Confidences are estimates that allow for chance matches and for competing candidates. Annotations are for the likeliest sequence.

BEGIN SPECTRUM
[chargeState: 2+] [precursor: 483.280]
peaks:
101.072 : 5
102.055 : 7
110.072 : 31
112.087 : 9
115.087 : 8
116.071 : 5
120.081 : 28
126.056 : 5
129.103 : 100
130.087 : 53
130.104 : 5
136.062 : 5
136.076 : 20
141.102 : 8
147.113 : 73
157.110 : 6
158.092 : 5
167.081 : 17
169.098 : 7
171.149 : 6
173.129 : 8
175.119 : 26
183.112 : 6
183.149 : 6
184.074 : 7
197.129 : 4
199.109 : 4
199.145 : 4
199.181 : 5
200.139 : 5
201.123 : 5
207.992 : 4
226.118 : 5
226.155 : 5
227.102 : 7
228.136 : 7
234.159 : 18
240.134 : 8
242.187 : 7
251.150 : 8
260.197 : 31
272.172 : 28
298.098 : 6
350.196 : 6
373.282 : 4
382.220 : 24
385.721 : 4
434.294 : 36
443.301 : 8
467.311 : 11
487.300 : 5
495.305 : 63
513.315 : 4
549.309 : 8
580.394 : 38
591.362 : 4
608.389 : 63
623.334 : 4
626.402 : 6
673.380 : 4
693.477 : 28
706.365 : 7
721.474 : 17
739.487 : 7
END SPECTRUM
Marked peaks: immonium R-NH3 (112.087), y1-H2O (129.103), y1-NH3 (130.087), y1 (147.113), y2-H2O (242.187), y2 (260.197), y3 (373.282), b4-H3PO4 (382.220), precursor-H3PO4++ (434.294), b5-H3PO4 (495.305), b6-H3PO4 (608.389), b6 (706.365), b7-H3PO4 (721.474)
Match: RAAT(ph)ILLK (confidence 0.99)
Modified residues: phosphorylation on T4
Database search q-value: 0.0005
Source protein: 6-phosphofructo-2-kinase (NCU01728, V5INJ7)
Precursor neutral mass: 964.545 Da

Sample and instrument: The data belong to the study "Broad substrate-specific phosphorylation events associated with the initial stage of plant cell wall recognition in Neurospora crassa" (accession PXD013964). Organism: Neurospora crassa. Cleaved with trypsin. The data come from Q Exactive.